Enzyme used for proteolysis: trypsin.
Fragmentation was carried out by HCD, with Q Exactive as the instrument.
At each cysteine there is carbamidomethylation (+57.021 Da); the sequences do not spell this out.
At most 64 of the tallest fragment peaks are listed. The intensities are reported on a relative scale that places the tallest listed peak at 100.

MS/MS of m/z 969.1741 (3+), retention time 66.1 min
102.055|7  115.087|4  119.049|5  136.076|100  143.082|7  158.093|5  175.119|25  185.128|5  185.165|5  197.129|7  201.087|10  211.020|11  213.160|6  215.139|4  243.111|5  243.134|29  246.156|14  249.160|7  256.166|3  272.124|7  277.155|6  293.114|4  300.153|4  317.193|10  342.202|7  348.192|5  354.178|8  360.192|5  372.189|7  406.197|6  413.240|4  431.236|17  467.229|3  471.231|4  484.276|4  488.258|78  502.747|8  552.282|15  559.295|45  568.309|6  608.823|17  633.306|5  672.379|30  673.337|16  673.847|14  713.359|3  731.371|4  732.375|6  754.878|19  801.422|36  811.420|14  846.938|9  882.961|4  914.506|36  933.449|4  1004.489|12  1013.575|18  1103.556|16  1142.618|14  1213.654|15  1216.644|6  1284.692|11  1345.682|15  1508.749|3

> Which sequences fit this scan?
VGAGSPVYMAAVLEYLAAEVLELAGNAAR, 99%

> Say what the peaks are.
immonium E = 102.055, internal-AA-CO = 115.087, immonium Y = 136.076, internal-AA = 143.082, y1-NH3+ = 158.093, y1+ = 175.119, internal-LA = 185.128, internal-VL-CO = 185.165, internal-PV = 197.129, internal-AE = 201.087, internal-VL = 213.160, internal-LE-CO = 215.139, internal-AGN = 243.111, internal-LE = 243.134, y2+ = 246.156, internal-YL-CO = 249.160, internal-LAA = 256.166, internal-AAE = 272.124, internal-YL = 277.155, internal-EY = 293.114, internal-AEV = 300.153, y3+ = 317.193, internal-VLE = 342.202, internal-YLA = 348.192, b5-H2O+ = 354.178, internal-PVY = 360.192, b5+ = 372.189, internal-LEY = 406.197, internal-AVLE = 413.240, y4+ = 431.236, y5-NH3+ = 471.231, y5+ = 488.258, y6+ = 559.295, b7+ = 568.309, internal-PVYMAA = 633.306, y7+ = 672.379, b8-H2O+ = 713.359, b8+ = 731.371, y8+ = 801.422, y9+ = 914.506, b10+ = 933.449, b11+ = 1004.489, y10+ = 1013.575, b12+ = 1103.556, y11+ = 1142.618, y12+ = 1213.654, b13+ = 1216.644, y13+ = 1284.692, b14+ = 1345.682, b15+ = 1508.749

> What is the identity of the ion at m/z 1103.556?
The ion at m/z 1103.556 is b12+, corresponding to the first 12 residues (VGAGSPVYMAAV), charge 1+.

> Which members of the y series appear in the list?
y1, y2, y3, y4, y5, y6, y7, y8, y9, y10, y11, y12 and y13.

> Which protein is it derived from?
Histone H2A (BOX15_Mlig032225g2, A0A267ETD6), residues 61 to 89; the same sequence is also encoded elsewhere (other genes: 2).

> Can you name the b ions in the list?
b5, b7, b8, b10, b11, b12, b13, b14 and b15.